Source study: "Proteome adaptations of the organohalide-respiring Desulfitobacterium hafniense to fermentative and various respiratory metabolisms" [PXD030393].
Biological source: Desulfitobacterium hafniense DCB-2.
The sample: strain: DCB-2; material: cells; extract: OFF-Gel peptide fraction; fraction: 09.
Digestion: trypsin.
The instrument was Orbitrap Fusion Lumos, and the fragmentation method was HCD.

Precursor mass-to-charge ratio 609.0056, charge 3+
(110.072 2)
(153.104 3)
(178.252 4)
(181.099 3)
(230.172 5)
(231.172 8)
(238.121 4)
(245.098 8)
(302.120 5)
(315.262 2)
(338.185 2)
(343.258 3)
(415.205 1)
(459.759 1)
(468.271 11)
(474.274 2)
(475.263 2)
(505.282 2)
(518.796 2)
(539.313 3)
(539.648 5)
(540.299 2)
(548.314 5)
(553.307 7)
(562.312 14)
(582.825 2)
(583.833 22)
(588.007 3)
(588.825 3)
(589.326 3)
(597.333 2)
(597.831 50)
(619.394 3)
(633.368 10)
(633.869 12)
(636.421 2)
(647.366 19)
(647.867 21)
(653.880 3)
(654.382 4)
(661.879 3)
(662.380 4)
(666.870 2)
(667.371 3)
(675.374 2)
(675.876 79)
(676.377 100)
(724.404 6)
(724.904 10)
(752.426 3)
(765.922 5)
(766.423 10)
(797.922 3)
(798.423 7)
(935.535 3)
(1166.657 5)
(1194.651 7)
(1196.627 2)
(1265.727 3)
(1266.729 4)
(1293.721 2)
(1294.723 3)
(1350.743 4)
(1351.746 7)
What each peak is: 110.072 -> H immonium, 230.172 -> intact tag, 231.172 -> y2, 245.098 -> PM[Oxidation] internal, 302.120 -> GPM[Oxidation] internal, 315.262 -> a1, 343.258 -> b1, 415.205 -> GPM[Oxidation]L internal, 459.759 -> b6-17^2, 468.271 -> b6^2, 475.263 -> y4, 518.796 -> b7^2, 553.307 -> b8-18^2, 562.312 -> b8^2, 588.825 -> b9-18^2, 589.326 -> b9-18^2 M+1, 597.831 -> b9^2, 619.394 -> b3-17, 636.421 -> b3, 647.366 -> b10^2, 647.867 -> b10^2 M+1, 666.870 -> b11-18^2, 667.371 -> b11-18^2 M+1, 675.876 -> b11^2, 676.377 -> b11^2 M+1, 724.404 -> b12^2, 724.904 -> b12^2 M+1, 797.922 -> b13^2, 935.535 -> b6, 1166.657 -> a9, 1194.651 -> b9, 1265.727 -> a10, 1266.729 -> a10 M+1, 1293.721 -> b10, 1294.723 -> b10 M+1, 1350.743 -> b11, 1351.746 -> b11 M+1
Best hit: [TMT6plex]-IHRPSDTSAVGPM[Oxidation]LV, firm, 98%
PTMs: a TMT 6/10/11-plex tag on the N-terminus and oxidation on M13; Calculated monoisotopic mass: 1823.9767 Da; Mass error: +10.0 ppm; Backbone bonds with an ion: 10 of 14; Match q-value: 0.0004; Protein match: Urocanate reductase (Dhaf_4309, B8FUP4); Residues: 161-175; Taxon: Desulfitobacterium hafniense; Observed mass: 1823.995 Da; Residues whose order the peaks leave open: H2-R3, P4-D6, L14-V15